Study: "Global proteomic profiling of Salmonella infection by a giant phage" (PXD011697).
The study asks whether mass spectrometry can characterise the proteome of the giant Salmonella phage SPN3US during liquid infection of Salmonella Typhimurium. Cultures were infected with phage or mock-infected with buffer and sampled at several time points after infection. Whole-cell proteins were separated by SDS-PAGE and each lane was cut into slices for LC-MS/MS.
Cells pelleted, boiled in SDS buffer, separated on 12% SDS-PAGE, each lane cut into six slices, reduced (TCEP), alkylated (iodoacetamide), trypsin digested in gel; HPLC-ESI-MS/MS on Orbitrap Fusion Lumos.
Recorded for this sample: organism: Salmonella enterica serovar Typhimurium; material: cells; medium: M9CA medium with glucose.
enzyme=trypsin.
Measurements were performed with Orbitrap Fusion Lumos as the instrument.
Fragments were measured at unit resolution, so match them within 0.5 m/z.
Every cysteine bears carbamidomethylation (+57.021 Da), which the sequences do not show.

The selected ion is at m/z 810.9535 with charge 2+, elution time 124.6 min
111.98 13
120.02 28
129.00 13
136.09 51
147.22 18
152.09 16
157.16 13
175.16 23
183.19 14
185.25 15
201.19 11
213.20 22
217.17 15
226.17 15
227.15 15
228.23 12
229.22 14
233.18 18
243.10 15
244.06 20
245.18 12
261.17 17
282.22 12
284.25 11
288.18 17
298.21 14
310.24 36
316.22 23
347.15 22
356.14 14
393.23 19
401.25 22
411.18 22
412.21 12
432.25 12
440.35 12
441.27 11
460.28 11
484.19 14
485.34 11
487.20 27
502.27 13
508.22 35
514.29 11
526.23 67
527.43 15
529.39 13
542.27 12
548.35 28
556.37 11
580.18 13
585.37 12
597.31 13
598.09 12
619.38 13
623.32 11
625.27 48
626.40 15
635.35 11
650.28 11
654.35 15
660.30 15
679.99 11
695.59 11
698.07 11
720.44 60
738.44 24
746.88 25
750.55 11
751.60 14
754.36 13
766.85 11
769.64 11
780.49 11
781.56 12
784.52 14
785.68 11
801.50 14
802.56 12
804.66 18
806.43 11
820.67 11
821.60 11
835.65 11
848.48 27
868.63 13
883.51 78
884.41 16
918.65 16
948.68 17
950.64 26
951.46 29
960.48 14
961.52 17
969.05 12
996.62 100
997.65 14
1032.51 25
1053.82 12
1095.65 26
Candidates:
1. [-17.0265]-QVVTDVLYTAFILR, 99%
Chemical formula: C77H121N17O21
Matched intensity: 41%
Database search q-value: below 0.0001
Residues whose order the peaks leave open: none
Explained peaks: 996.62 [y_8], 883.51 [y_7], 526.23 [b_5], 720.44 [y_6], 136.09 [immonium Y], 625.27 [b_6], 310.24 [b_3], 508.22 [b_5-18], 548.35 [y_4], 120.02 [immonium F], 1095.65 [y_9], 738.44 [b_7], 175.16 [y_1], 411.18 [b_4], 401.25 [y_3], 393.23 [b_4-18], 288.18 [y_2], 626.40 [b_6+i], 997.65 [y_8+i], 183.19 [a_2], 597.31 [a_6], 111.98 [b_1], 619.38 [y_5], 282.22 [a_3]